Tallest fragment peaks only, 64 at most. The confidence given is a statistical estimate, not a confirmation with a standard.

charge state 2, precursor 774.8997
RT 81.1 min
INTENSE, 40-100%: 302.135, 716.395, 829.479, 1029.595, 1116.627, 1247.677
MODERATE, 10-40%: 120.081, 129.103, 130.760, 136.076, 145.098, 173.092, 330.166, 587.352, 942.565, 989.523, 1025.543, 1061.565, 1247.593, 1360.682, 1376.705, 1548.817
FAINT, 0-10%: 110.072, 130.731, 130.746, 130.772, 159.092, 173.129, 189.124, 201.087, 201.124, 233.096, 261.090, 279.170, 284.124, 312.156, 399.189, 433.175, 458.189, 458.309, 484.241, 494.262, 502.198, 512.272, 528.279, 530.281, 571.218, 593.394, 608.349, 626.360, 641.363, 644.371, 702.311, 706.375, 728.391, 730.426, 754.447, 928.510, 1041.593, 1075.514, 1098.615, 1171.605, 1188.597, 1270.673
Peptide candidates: {"TAEMSSILEERILG": "99%"}
Molecular formula: C65H113N17O24S; Theoretical neutral mass: 1547.7865 Da; Mass error: -1.1 ppm; Cleavages seen: 11 of 13; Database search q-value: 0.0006; Source protein: ATP synthase F(1) complex subunit alpha, mitochondrial (ATP5F1A, P25705); Residues: 48-61; Order taken from the database: T1-A2, L13-G14
Explained peaks: a2 = 145.098, b2 = 173.092, int. SI-28 = 173.129, y2 = 189.124, int. AE = 201.087, int. SI = 201.124, int. EM-28 = 233.096, int. EM = 261.090, b3-18 = 284.124, b3 = 302.135, b4 = 433.175, y4 = 458.309, b5-18 = 502.198, int. LEER = 528.279, y5 = 587.352, b7-18 = 702.311, y6 = 716.395, y7 = 829.479, y8 = 942.565, y9 = 1029.595, y10-18 = 1098.615, y10 = 1116.627, b11 = 1247.593, y11 = 1247.677, b12 = 1360.682, y12 = 1376.705

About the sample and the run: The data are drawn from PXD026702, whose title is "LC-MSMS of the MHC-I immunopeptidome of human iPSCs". Sample organism: Homo sapiens. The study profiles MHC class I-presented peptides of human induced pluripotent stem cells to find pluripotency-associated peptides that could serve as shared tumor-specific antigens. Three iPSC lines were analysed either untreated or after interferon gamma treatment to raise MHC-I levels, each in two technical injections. Conditions of this sample: strain: Fibro-iPSC; material: cells; treatment: untreated; extract: MHC class I immunoprecipitation (W6/32). Note that the peptides were measured with no protease digestion. MS used: Q Exactive HF.